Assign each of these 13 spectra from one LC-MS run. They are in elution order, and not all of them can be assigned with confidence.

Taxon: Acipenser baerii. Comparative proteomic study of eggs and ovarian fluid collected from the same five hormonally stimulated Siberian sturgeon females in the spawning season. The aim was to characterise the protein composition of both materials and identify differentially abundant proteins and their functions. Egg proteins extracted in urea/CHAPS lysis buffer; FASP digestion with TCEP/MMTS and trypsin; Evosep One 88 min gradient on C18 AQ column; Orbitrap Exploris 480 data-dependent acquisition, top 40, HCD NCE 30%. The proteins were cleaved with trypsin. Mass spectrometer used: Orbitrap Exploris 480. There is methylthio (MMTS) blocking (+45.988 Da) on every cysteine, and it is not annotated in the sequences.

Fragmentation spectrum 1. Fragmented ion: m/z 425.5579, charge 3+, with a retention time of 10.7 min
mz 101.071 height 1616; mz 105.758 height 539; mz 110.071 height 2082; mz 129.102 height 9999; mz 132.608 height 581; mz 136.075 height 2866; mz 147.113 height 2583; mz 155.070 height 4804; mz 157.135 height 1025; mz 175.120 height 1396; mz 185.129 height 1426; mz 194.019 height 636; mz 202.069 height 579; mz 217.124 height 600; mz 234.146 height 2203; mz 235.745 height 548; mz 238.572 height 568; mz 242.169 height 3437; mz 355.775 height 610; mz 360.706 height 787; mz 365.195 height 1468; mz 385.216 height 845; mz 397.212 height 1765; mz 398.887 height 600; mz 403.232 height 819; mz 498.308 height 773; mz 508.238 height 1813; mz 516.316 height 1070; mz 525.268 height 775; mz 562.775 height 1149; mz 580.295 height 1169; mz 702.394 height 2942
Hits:
  LDRLSYQYSK with an M+2 precursor | very high, 99%
Ion assignments:
- immonium Q, 101.07
- y1-H2O, 129.10
- immonium Y, 136.08
- y1, 147.11
- y2, 234.15
- b3, 385.22
- y3, 397.21
- b4, 498.31
- y4-NH3, 508.24
- y4, 525.27
- y9^2, 580.30

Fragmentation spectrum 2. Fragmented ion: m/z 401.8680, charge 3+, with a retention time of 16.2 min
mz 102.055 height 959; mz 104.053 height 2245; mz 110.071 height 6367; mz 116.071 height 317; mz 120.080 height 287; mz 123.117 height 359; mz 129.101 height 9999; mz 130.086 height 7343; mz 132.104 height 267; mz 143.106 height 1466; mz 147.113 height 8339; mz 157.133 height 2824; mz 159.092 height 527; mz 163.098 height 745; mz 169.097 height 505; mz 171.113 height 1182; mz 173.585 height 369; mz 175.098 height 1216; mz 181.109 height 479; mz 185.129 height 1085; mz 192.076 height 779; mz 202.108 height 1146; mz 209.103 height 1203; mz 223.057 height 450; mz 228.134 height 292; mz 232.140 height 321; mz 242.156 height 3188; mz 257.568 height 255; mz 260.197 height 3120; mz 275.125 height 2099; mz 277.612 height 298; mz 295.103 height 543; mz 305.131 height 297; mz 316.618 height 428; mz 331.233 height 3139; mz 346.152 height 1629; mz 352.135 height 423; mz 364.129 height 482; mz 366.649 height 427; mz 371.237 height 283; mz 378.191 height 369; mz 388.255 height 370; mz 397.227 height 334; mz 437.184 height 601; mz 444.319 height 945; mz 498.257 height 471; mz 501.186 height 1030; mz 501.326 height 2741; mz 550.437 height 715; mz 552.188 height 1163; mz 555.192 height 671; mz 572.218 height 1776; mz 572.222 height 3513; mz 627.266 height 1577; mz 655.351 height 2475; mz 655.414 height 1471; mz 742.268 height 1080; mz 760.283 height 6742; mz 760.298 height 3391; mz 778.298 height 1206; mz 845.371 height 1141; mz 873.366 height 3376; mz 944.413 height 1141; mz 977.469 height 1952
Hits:
  AHHED[Dehydrated]MGLALK | low, 55%
  AHHE[Dehydrated]DMGLALK | very low, 35%
Ion assignments for the first candidate:
- immonium E, 102.06
- immonium M, 104.05
- immonium H, 110.07
- y1-H2O, 129.10
- y1-NH3, 130.09
- y1, 147.11
- internal-LA-CO, 157.13
- internal-GL, 171.11
- b3^2, 173.59
- a2, 181.11
- internal-LA, 185.13
- b2, 209.10
- y2, 260.20
- internal-HH, 275.13
- b5-H2O^2, 277.61
- y3, 331.23
- b6^2, 352.14
- y10^3, 378.19
- b8^2, 437.18
- y4, 444.32
- y9^2, 498.26
- internal-HHED[Dehydrated], 501.19
- b5, 572.22
- b7-H2O, 742.27
- b7, 760.28
- a8, 845.37
- b8, 873.37
- b9, 944.41

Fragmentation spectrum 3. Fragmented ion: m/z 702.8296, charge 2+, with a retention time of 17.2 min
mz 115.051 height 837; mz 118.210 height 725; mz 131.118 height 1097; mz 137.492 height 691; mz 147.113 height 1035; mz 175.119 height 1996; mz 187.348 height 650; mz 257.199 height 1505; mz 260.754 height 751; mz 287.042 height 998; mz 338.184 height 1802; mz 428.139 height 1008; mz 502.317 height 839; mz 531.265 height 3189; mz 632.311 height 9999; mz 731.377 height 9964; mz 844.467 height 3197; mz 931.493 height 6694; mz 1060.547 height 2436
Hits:
  GGNDESLVTGNAGGR with an M+1 precursor | very high, 99%
Ion assignments:
- b2, 115.05
- y1, 175.12
- y6, 531.27
- y7, 632.31
- y8, 731.38
- y9, 844.47
- y10, 931.49
- y11, 1060.55

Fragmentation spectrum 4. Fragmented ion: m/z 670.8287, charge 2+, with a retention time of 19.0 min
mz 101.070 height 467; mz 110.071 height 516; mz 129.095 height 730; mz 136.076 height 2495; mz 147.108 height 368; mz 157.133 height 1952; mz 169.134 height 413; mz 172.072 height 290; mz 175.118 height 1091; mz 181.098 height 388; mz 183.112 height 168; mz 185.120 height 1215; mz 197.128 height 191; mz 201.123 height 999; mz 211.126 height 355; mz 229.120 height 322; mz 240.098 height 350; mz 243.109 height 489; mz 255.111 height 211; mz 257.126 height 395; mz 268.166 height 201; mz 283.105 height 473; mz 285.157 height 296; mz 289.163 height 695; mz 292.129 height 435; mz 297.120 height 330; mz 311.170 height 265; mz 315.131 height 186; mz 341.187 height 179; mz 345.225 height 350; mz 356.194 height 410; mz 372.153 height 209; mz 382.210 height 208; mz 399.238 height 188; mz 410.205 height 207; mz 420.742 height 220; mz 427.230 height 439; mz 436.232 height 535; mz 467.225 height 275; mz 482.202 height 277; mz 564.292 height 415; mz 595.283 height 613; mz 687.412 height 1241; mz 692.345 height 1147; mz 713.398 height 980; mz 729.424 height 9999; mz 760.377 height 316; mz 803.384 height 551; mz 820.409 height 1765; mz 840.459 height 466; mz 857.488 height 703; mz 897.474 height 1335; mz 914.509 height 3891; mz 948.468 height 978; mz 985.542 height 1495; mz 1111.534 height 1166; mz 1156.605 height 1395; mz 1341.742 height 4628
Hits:
  EVYQQQQFGGR with an M+1 precursor | high, 90%
Ion assignments:
- immonium Q, 101.07
- immonium Y, 136.08
- y1, 175.12
- a2, 201.12
- b2, 229.12
- y3, 289.16
- y4, 436.23
- y5, 564.29
- y6, 692.35
- y7-NH3, 803.38
- y7, 820.41
- y8, 948.47
- y9, 1111.53

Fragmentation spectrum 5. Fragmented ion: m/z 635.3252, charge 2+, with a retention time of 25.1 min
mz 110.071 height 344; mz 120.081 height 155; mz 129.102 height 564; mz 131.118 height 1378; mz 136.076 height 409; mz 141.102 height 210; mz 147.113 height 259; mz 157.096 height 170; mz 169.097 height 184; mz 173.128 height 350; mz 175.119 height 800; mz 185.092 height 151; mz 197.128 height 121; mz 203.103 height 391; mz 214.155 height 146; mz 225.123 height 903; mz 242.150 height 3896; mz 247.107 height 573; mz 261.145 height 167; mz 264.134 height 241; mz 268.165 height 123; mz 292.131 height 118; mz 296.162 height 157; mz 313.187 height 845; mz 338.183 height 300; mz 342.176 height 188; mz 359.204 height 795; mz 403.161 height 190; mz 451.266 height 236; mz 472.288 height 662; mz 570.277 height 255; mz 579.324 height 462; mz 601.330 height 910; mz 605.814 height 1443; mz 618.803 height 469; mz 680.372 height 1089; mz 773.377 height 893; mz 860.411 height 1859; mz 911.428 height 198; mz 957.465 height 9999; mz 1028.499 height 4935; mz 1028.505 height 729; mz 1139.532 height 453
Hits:
  QLAPEYEKAAK with a sodium ion in place of a proton (+21.982 Da); the site is not settled | low, 40%
Ion assignments:
- y1-H2O, 129.10
- immonium Y, 136.08
- internal-AP-CO, 141.10
- y1, 147.11
- internal-AP, 169.10
- a2, 214.16
- b2-NH3, 225.12
- b2, 242.15
- b3-NH3, 296.16
- b3, 313.19
- y7, 860.41
- y8, 957.47
- y9, 1028.51

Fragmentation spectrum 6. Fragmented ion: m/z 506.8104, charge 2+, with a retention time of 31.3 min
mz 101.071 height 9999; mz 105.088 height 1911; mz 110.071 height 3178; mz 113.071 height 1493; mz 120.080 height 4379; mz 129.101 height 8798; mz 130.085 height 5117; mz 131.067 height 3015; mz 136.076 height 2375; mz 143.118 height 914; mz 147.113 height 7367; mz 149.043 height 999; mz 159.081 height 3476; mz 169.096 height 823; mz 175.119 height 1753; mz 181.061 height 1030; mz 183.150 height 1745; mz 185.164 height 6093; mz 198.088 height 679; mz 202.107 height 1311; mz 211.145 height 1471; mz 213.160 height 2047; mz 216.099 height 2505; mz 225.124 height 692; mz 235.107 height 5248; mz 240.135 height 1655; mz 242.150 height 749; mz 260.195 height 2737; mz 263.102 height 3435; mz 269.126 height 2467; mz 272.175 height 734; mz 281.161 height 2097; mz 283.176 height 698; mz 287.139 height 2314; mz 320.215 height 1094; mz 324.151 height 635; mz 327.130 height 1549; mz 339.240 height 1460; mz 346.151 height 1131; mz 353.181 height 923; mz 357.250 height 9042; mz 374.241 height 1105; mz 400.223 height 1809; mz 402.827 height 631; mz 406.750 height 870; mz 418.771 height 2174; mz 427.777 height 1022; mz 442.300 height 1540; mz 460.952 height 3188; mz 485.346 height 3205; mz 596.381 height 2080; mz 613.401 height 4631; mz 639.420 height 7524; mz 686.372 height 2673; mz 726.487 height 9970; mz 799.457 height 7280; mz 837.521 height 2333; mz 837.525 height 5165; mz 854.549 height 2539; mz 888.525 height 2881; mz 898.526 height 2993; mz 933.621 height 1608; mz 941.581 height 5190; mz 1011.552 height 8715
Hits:
  ASQLQKPIK | very high, 99%
Ion assignments:
- immonium Q, 101.07
- y1-H2O, 129.10
- y1-NH3, 130.09
- y1, 147.11
- y2, 260.20
- b3-H2O, 269.13
- b3, 287.14
- y3-H2O, 339.24
- y3, 357.25
- b4, 400.22
- y7^2, 427.78
- y4, 485.35
- y5-NH3, 596.38
- y5, 613.40
- y6, 726.49
- y7-NH3, 837.52
- y7, 854.55
- y8, 941.58

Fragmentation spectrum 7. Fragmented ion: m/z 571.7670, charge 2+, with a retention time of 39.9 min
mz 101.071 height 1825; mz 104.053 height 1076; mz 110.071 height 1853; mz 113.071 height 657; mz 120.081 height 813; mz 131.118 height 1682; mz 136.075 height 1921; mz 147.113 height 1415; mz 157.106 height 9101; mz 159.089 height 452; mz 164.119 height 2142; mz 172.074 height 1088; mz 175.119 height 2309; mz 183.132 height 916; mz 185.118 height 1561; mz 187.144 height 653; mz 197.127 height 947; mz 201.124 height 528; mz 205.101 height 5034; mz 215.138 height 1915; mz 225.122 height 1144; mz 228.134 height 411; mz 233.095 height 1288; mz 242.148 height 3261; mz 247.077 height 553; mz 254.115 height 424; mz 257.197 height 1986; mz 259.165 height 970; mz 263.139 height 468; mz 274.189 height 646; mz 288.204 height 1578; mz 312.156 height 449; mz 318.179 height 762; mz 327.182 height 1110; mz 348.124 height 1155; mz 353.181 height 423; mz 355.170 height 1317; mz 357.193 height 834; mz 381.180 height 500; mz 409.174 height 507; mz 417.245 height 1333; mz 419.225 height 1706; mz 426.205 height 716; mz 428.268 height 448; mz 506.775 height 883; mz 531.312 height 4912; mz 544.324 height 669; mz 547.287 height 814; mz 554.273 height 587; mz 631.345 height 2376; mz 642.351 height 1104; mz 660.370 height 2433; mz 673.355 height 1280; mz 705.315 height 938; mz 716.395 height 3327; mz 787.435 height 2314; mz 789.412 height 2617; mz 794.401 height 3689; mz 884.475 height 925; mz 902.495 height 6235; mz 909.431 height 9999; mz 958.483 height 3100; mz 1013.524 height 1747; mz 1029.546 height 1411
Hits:
  TMDYVDEIR with an M+1 precursor | very high, 99%
Ion assignments:
- immonium M, 104.05
- immonium Y, 136.08
- y1, 175.12
- a2, 205.10
- b2, 233.10
- y2, 288.20
- b3, 348.12
- y3, 417.25
- y5, 631.35
- y6, 794.40
- y7, 909.43

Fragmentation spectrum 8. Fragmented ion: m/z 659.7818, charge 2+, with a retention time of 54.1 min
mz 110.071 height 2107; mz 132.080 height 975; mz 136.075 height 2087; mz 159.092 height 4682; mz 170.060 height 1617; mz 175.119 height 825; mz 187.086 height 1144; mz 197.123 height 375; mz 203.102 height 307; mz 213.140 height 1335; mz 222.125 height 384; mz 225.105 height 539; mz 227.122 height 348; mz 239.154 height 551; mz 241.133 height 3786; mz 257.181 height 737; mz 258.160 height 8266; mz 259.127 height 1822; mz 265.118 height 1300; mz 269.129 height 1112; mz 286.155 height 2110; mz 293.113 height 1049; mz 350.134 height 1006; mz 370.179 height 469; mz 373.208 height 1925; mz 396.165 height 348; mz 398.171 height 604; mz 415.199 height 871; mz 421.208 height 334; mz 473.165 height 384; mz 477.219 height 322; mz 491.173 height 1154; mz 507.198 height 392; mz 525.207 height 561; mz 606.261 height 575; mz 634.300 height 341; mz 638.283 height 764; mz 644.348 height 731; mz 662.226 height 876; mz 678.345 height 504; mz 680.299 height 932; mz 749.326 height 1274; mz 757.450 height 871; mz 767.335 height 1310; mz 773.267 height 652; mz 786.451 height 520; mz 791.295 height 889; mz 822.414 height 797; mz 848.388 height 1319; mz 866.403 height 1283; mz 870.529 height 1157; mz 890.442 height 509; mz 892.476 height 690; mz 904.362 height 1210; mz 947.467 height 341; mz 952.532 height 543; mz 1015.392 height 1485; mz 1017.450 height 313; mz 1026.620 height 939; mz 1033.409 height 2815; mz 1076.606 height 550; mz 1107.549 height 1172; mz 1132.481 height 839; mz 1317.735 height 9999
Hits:
  WVELEGNHSVC | very high, 99%
Ion assignments:
- immonium H, 110.07
- immonium W, 159.09
- a2, 258.16
- b2, 286.16
- internal-GNHS, 396.17
- b3, 415.20
- y4-H2O, 473.17
- y4, 491.17
- y6, 662.23
- y7-H2O, 773.27
- y7, 791.30
- y8, 904.36
- y9-H2O, 1015.39
- y9, 1033.41
- y10, 1132.48

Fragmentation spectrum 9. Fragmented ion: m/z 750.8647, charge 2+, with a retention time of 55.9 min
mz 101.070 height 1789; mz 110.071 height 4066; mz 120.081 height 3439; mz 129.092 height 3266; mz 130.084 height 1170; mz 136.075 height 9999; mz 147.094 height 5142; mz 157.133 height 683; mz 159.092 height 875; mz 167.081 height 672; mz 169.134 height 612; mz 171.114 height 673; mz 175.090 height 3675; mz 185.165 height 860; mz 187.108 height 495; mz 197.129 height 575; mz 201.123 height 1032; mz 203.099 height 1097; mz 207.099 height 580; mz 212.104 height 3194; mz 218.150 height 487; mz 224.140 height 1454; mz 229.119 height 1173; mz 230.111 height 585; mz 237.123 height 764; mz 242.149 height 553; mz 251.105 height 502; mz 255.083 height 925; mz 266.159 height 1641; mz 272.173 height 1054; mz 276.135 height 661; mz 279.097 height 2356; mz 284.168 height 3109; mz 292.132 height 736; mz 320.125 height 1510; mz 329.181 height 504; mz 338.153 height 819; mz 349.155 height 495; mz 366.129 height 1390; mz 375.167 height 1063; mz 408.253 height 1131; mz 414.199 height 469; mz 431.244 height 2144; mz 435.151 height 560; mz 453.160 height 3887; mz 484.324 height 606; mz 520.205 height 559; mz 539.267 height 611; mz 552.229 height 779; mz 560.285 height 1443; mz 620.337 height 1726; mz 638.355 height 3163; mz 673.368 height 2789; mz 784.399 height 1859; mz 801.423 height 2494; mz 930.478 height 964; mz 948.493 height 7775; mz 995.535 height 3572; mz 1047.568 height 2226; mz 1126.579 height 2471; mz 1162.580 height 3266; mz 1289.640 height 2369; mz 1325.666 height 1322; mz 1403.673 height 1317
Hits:
  SSYDVFQLEFHK with an M+1 precursor | very high, 99%
Ion assignments:
- immonium Q, 101.07
- immonium H, 110.07
- immonium F, 120.08
- y1-NH3, 130.08
- immonium Y, 136.08
- internal-QL, 242.15
- internal-SY, 251.11
- y2-H2O, 266.16
- internal-FQ, 276.14
- internal-YD, 279.10
- y2, 284.17
- b3-H2O, 320.13
- internal-SYD, 366.13
- y3, 431.24
- b4-H2O, 435.15
- b4, 453.16
- b5, 552.23
- y4, 560.29
- y5, 673.37
- y6-NH3, 784.40
- y6, 801.42
- y7-H2O, 930.48
- y7, 948.49
- y8, 1047.57
- y9, 1162.58
- y10, 1325.67

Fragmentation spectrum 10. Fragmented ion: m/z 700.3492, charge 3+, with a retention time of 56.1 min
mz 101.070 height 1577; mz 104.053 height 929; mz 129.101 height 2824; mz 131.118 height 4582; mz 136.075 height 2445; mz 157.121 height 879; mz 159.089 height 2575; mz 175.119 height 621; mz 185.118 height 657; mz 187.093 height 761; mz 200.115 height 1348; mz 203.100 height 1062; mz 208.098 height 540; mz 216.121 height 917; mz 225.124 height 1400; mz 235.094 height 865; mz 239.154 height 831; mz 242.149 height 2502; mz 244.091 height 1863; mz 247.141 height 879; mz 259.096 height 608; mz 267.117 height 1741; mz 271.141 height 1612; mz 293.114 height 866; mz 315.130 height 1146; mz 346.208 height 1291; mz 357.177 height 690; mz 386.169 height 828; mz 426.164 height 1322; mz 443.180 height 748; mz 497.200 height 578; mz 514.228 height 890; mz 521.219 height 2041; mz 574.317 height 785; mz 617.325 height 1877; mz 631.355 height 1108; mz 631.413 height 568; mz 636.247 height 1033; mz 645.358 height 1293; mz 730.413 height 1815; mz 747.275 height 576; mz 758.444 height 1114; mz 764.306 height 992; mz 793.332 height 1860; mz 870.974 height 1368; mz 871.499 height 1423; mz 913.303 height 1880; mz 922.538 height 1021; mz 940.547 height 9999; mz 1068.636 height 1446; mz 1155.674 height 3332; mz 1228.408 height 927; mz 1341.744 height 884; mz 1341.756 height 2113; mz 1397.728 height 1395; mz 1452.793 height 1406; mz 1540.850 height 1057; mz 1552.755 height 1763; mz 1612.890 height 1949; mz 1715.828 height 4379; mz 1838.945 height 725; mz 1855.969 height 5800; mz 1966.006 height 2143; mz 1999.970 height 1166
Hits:
  VGNIYSPAEVSETVTNIQR, carrying a sodium ion in place of a proton (+21.982 Da) at an undetermined site | low, 40%
Ion assignments:
- immonium Q, 101.07
- a2, 129.10
- immonium Y, 136.08
- y1, 175.12
- b3, 271.14
- y5, 631.36
- y6, 730.41
- y14, 1552.76
- y15, 1715.83
- y18, 1999.97

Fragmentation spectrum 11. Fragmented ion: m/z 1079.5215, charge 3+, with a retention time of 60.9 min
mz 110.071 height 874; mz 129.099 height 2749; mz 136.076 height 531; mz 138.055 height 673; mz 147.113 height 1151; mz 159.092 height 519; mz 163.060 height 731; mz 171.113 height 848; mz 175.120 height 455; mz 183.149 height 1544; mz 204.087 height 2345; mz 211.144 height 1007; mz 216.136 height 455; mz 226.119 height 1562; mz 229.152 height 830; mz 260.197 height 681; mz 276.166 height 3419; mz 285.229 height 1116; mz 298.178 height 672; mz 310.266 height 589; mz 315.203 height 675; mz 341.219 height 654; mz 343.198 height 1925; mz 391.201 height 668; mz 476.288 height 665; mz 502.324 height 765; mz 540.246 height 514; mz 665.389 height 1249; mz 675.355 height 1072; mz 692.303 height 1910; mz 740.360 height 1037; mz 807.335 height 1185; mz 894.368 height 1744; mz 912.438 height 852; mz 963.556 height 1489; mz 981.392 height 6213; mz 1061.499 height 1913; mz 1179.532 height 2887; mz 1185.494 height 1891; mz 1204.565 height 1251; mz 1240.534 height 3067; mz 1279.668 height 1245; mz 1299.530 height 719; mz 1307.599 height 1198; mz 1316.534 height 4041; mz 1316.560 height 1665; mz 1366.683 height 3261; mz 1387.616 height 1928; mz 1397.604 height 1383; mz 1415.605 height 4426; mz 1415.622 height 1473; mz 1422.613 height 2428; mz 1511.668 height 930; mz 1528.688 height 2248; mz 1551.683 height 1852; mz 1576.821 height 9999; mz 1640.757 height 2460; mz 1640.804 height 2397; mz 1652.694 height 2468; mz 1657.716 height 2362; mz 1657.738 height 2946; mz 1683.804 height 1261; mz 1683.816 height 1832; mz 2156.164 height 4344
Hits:
  SKDSWESHNNMVLEPLSSNDAQVYEIIK with an M+3 precursor | high, 90%
Ion assignments:
- immonium H, 110.07
- immonium Y, 136.08
- y1, 147.11
- immonium W, 159.09
- b2, 216.14
- y2, 260.20
- internal-PLS, 298.18
- internal-QVY, 391.20
- y4, 502.32
- y5, 665.39
- y8, 963.56
- b10, 1185.49
- y11, 1279.67
- b11, 1316.53
- y12, 1366.68
- a12, 1387.62
- b12-H2O, 1397.60
- b12, 1415.61
- b25-NH3^2, 1422.61
- b13-NH3, 1511.67
- b13, 1528.69
- y14, 1576.82
- b14, 1657.74

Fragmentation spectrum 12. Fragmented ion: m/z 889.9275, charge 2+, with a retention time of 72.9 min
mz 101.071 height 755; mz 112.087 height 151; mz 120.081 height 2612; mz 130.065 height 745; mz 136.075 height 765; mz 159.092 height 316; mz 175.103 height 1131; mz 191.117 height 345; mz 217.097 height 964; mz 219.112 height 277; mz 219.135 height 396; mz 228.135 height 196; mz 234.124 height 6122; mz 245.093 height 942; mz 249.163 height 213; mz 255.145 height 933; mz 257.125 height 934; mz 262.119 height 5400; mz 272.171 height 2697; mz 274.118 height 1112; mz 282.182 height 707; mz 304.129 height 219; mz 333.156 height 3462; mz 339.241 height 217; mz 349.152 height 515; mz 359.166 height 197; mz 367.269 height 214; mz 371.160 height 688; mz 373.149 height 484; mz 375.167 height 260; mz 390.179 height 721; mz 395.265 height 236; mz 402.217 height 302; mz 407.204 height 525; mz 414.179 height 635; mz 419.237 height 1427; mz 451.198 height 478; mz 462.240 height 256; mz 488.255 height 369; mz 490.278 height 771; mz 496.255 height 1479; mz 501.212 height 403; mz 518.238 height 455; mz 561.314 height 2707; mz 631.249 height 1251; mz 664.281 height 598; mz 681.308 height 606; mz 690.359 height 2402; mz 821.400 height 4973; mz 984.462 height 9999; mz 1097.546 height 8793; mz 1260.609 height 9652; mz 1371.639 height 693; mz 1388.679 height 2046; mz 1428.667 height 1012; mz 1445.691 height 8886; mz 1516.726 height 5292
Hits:
  NFAGQYLYMEAAFPR with an M+1 precursor | very high, 99%
Ion assignments:
- immonium Q, 101.07
- immonium R-NH3, 112.09
- immonium F, 120.08
- immonium Y, 136.08
- internal-FA-CO, 191.12
- internal-FA, 219.11
- a2, 234.12
- b2-NH3, 245.09
- y2-NH3, 255.15
- internal-AGQ, 257.13
- b2, 262.12
- y2, 272.17
- b3, 333.16
- internal-GQY, 349.15
- b4-NH3, 373.15
- b4, 390.18
- y3-NH3, 402.22
- y3, 419.24
- y4, 490.28
- b5-NH3, 501.21
- b5, 518.24
- y5, 561.31
- y6, 690.36
- y7, 821.40
- y8, 984.46
- y9, 1097.55
- y10, 1260.61
- y11-NH3, 1371.64
- y11, 1388.68
- y12-NH3, 1428.67
- y12, 1445.69
- y13, 1516.73

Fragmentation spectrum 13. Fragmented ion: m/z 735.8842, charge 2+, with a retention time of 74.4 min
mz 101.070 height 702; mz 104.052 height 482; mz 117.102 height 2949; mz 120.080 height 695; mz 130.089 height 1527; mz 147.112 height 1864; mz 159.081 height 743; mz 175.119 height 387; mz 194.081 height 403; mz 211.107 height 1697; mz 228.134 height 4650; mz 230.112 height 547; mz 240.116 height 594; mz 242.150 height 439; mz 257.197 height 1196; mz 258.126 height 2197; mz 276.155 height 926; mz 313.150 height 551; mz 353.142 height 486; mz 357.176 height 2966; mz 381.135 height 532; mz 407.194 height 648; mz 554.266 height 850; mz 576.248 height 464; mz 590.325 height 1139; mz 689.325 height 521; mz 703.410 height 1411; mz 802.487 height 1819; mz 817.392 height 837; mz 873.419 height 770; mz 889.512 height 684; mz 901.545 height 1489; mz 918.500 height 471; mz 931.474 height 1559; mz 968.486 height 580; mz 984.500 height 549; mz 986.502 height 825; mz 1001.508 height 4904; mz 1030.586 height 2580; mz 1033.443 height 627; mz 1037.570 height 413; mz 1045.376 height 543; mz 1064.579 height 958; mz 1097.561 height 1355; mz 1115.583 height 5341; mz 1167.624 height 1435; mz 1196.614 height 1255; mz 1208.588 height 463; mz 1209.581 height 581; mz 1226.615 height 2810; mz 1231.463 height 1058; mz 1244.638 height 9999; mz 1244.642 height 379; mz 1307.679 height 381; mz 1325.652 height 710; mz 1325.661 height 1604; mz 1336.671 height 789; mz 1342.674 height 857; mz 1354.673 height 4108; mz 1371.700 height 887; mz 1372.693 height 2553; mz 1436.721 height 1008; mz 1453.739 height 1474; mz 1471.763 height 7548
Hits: not identified